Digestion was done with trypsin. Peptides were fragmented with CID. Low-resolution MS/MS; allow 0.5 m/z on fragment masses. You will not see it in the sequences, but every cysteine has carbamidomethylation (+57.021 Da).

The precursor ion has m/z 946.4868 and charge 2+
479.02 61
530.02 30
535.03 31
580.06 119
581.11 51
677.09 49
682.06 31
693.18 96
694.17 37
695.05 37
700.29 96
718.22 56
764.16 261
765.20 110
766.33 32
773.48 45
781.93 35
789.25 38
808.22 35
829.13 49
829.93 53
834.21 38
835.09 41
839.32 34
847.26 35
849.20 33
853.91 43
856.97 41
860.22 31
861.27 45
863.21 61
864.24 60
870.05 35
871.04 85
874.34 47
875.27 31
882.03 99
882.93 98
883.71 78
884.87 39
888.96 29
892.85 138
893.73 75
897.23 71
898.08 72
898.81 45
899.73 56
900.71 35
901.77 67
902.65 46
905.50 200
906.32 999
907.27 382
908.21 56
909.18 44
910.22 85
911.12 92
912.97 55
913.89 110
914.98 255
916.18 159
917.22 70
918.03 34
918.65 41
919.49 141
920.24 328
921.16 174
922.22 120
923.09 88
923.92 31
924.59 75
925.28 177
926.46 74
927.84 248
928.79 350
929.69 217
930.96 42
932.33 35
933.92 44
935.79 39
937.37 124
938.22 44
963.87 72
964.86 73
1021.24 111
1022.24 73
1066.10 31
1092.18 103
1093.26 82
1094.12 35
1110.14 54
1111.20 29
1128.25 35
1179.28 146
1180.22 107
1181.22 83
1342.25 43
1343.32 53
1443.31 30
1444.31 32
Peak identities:
479.02: y5
580.06: y6
693.18: y7
764.16: y8
863.21: y9
920.24: y10
1021.24: y11
1179.28: y13
871.04: b8
1128.25: b11
695.05: b6-H2O
937.37: p-H2O++
581.11: y6 M+1
694.17: y7 M+1
765.20: y8 M+1
921.16: y10 M+1
1022.24: y11 M+1
1180.22: y13 M+1
Interpretation: FSITTYSATGVAITSSGTK (99%)
Modified residues: none
Calculated monoisotopic mass: 1890.9575 Da
Matched intensity: 22%
Cleavages seen: 8 of 18
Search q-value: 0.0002
Neutral mass: 1890.959 Da
Order taken from the database: F1-Y6, S7-A8, S15-K19